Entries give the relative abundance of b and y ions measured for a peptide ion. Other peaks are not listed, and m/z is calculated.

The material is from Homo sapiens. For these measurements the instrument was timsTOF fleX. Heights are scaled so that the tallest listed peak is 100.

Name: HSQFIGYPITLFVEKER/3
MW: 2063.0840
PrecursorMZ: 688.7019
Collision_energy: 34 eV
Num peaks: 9
629.335 39 b11^2
833.394 14 b7
920.504 90 y15^2
920.520 16 y7
964.020 77 y16^2
1021.568 78 y8
1043.531 30 b9
1134.652 100 y9
1231.704 87 y10

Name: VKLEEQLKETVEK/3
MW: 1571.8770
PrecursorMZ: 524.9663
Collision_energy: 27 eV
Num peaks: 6
840.483 46 b7
846.493 48 y7
974.552 100 y8
1097.620 49 b9
1103.594 88 y9
1198.668 46 b10

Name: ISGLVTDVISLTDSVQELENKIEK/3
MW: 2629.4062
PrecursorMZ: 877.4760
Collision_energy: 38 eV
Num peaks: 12
866.952 59 y15^2
873.504 25 y7
898.524 12 b9
923.494 73 y16^2
973.028 57 y17^2
985.556 27 b10
1002.547 34 y8
1030.542 100 y18^2
1081.065 44 y19^2
1130.600 84 y20^2
1130.605 73 y9
1187.142 23 y21^2

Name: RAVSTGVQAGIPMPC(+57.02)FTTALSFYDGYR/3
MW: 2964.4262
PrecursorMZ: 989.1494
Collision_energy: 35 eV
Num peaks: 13
820.362 41 y6
849.385 80 y14^2
887.442 39 b17^2
907.394 20 y7
927.501 72 b10
963.432 100 y16^2
973.485 71 b19^2
1020.479 72 y8
1030.027 14 b20^2
1040.585 59 b11
1084.003 90 y19^2
1091.516 62 y9
1268.678 32 b13

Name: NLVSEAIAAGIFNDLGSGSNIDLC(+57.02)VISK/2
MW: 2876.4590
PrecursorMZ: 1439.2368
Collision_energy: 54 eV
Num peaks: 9
727.398 36 b7
798.436 48 b8
869.473 29 b9
926.494 29 b10
947.523 38 y8
1039.578 100 b11
1061.566 49 y9
1148.598 70 y10
1186.647 29 b12

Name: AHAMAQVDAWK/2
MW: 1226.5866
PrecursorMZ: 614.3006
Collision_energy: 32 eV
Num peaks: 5
746.383 9 y6
895.409 43 b9
948.461 96 y8
1019.498 100 y9
1081.488 13 b10

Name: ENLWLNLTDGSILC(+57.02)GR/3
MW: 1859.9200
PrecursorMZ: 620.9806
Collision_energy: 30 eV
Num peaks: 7
543.256 52 b4
656.340 36 b5
866.446 100 y15^2
877.420 27 y8
883.467 8 b7
978.467 34 y9
984.515 6 b8